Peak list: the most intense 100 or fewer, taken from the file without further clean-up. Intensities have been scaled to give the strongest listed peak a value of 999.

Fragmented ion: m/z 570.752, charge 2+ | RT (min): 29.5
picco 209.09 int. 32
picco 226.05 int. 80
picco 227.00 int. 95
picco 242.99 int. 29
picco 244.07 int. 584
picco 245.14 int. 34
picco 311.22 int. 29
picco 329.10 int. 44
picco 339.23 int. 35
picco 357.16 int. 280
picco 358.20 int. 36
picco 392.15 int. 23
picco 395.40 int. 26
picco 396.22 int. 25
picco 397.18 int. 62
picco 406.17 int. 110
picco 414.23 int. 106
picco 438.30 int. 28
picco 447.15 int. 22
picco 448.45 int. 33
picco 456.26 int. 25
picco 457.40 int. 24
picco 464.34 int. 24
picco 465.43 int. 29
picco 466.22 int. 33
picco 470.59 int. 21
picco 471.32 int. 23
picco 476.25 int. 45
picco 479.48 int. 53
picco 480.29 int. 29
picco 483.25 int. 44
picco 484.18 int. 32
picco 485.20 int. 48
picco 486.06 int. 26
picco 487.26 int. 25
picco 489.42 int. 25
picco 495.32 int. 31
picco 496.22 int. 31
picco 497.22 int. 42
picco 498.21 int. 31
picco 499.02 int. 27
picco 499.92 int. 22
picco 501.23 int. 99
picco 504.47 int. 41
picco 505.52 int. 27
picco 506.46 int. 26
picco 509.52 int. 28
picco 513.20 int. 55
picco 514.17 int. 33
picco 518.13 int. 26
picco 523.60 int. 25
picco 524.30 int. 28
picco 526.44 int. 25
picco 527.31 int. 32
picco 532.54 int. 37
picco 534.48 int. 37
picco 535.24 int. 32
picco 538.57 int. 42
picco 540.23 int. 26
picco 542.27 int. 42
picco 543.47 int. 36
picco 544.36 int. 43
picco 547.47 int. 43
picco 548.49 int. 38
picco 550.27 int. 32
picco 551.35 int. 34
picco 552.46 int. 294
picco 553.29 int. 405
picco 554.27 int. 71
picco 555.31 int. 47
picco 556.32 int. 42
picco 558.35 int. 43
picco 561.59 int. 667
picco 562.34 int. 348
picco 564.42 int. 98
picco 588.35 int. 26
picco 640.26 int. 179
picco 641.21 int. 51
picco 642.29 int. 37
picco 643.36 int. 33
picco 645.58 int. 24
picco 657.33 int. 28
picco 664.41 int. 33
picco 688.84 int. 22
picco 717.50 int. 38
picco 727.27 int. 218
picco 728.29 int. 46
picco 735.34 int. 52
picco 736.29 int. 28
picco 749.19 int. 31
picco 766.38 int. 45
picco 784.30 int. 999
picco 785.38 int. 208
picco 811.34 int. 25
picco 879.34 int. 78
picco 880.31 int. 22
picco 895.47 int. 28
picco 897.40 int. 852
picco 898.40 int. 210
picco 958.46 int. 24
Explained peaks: 227.00 (b2-17), 244.07 (b2), 339.23 (b3-18), 357.16 (b3), 358.20 (b3 isotope), 397.18 (b4-17), 406.17 (y3), 414.23 (b4), 483.25 (b5-18), 501.23 (b5), 553.29 (y4), 554.27 (y4 isotope), 561.59 (p-18(2+)), 588.35 (b6), 640.26 (y5), 641.21 (y5 isotope), 727.27 (y6), 728.29 (y6 isotope), 735.34 (b7), 736.29 (b7 isotope), 784.30 (y7), 785.38 (y7 isotope), 897.40 (y8), 898.40 (b8)
Possible sequences:
#1 DQLGSSFYSH	very high
Mods: none
Formula: C50H69N13O18
Explained intensity: 63%
Bonds covered: 7 of 9
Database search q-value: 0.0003
Termini: one end was not made by the enzyme
Order taken from the database: D1-Q2, S9-H10

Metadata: Synthetic tryptic peptide pools, 1 h LC gradient, Orbitrap Fusion Lumos, DDA with HCD, ion trap CID, ETD fragmentation methods. Recorded for this sample: run type: standard; material: synthetic tryptic peptide pool. The experiment used CID for fragmentation. Expect fragment mass errors of up to 0.5 m/z. Material: synthetic peptides.